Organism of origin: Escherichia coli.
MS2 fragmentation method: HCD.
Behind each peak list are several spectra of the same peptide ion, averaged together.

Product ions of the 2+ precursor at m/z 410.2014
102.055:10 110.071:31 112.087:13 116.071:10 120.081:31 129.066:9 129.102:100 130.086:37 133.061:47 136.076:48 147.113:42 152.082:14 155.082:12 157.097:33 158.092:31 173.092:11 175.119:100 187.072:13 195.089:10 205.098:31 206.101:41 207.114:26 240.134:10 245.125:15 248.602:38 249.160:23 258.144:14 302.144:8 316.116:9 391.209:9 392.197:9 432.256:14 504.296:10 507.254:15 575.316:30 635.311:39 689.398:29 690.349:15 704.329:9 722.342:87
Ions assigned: 175.119 is y1, 507.254 is y5, 635.311 is y7, 722.342 is y8, 158.092 is y1-NH3, 245.125 is y2-NH3, 302.144 is y3-NH3, 704.329 is y8-H2O, 157.097 is a2, 112.087 is Imm-R-NH3
Putative peptide: PSGASTGSR (firm)
Source protein: Enolase (eno, P0A6P9)
Residues: 38-46
Organism: Escherichia coli